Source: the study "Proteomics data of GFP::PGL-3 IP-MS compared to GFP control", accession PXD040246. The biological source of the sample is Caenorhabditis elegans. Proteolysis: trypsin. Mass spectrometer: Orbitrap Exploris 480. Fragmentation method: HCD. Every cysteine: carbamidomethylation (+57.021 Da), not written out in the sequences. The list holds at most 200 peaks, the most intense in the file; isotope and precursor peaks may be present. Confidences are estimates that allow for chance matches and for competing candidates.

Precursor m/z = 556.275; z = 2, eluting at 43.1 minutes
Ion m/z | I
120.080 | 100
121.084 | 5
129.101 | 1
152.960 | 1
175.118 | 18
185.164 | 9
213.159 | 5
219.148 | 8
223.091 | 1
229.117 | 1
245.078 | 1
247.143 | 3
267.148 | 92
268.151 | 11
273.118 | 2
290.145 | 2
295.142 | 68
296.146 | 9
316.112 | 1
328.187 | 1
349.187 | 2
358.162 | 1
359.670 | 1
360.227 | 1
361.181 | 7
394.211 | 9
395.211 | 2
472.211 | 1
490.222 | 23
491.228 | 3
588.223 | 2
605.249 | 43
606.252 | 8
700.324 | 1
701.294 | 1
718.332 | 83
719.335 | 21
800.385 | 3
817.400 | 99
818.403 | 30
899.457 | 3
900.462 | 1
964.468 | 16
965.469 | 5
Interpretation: FFVLDEADR
How sure: 0.99
Alternative assignments: none found
Modifications: none
Formula: C51H74N12O16
Matched intensity: 98%
Backbone bonds with an ion: 8 of 8
Annotated peaks: 120.080 = imm F | 121.084 = imm F M+1 | 175.118 = y1 | 185.164 = int. VL-28 | 213.159 = int. VL | 219.148 = int. FV-28 | 229.117 = int. LD | 247.143 = int. FV | 267.148 = a2 | 268.151 = a2 M+1 | 273.118 = y2-17 | 290.145 = y2 | 295.142 = b2 | 296.146 = b2 M+1 | 316.112 = int. DEA | 328.187 = int. VLD | 359.670 = y6(2+) | 360.227 = int. FVL | 361.181 = y3 | 394.211 = b3 | 395.211 = b3 M+1 | 472.211 = y4-18 | 490.222 = y4 | 491.228 = y4 M+1 | 588.223 = y5-17 | 605.249 = y5 | 606.252 = y5 M+1 | 700.324 = y6-18 | 718.332 = y6 | 719.335 = y6 M+1 | 817.400 = y7 | 818.403 = y7 M+1 | 964.468 = y8 | 965.469 = y8 M+1